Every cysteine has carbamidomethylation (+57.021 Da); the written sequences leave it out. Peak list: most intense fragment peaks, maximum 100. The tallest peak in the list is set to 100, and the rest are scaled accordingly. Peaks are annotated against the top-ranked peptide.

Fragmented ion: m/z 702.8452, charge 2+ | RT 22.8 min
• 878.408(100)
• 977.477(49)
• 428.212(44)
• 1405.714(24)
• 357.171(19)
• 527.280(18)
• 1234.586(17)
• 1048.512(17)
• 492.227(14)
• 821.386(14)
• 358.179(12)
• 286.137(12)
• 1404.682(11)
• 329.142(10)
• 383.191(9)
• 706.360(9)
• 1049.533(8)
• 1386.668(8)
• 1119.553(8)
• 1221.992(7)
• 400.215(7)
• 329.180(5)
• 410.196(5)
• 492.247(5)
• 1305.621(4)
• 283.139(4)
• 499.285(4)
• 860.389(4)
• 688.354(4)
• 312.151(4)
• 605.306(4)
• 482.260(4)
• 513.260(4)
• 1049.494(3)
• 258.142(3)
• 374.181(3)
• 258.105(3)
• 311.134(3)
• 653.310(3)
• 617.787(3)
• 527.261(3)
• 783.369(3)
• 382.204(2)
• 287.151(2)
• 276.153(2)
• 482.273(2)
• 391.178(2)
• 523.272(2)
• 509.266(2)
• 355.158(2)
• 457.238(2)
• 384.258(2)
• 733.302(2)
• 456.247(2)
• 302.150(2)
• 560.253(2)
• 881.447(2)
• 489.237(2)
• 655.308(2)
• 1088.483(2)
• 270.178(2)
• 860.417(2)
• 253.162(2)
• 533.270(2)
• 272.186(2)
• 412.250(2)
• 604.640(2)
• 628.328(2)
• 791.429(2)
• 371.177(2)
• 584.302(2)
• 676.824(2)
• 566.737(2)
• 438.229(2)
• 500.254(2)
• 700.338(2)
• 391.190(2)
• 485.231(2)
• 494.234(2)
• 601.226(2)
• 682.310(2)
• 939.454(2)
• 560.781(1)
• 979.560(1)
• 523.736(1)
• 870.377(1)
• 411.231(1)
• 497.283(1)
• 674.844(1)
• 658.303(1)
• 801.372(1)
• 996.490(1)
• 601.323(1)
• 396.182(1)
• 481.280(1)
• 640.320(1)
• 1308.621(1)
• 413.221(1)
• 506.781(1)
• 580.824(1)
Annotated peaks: y2 = 276.153, y3 = 391.178, y4 = 492.227, y5 = 605.306, y6 = 706.360, y7 = 821.386, y8 = 878.408, y9 = 977.477, y9++ = 489.237, y10 = 1048.512, y11 = 1119.553, y12 = 1234.586, y12++ = 617.787, y13 = 1305.621, y13++ = 653.310, b3 = 286.137, b4 = 357.171, b5 = 428.212, b6 = 527.280, b7 = 584.302, y6-H2O = 688.354, y8-H2O = 860.389, b5-H2O = 410.196, b6-H2O = 509.266, b11-H2O = 996.490, a3 = 258.142, a4 = 329.180, a5 = 400.215, a6 = 499.285, parent = 1404.682, internal-ADAA = 329.142
Peptide candidates:
- VADAAVGDTITDEK 99%
Modified residues: none
Mass error: -1.5 ppm
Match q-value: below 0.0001
Taxon: Caulobacter vibrioides
Precursor neutral mass: 1403.676 Da
Stretches of unproven order: E13-K14

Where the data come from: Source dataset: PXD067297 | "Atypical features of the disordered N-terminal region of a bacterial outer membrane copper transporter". The specimen is from Caulobacter vibrioides NA1000. The protease here was trypsin. Measured on timsTOF Pro.